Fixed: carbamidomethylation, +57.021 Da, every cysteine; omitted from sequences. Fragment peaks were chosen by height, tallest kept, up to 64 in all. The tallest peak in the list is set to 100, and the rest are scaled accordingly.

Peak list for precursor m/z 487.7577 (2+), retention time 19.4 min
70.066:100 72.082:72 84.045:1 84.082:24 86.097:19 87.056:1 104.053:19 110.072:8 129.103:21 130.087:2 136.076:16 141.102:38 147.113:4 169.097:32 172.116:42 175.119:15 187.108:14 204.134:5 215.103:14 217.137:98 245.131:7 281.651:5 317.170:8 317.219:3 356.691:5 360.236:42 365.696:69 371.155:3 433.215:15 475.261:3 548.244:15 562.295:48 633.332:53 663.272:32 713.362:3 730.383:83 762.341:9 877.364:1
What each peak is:
70.066,P immonium
217.137,a2
730.383,y7
365.696,y7++
633.332,y6
562.295,y5
360.236,y3
141.102,internal PA-CO
169.097,internal PA
84.082,K-NH3 immonium
86.097,L/I immonium
104.053,M immonium
175.119,y1
317.170,y6++
245.131,b2
356.691,y7-H2O++
281.651,y5++
475.261,y4
713.362,y7-NH3
371.155,internal PASD
Interpretation: MIPASDKGR - 0.99
Elemental formula: C40H71N13O13S | Cleavages seen: 6 of 8 | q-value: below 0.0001 | Precursor neutral mass: 973.501 Da | Residues whose order the peaks leave open: M1-I2, K7-G8
Probable second peptide in the scan: VDVDDGNSR/2 at m/z 488.72, with b2 215.103, y4 433.215, y5 548.244, y6 663.272, y7 762.341, y8 877.364

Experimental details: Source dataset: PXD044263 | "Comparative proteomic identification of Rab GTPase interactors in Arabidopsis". Taxon: Arabidopsis thaliana. The sample: strain: Col-0; material: roots; treatment: naphthyl acetic acid; dose: 5 µM; time: 3 days after treatment (17 days growth); medium: 0.3x Murashige and Skoog, 1% sucrose, liquid; extract: anti-GFP co-immunoprecipitation of crosslinked microsomes. Proteins were cut into peptides with trypsin. Mass spectrometer used: Q Exactive.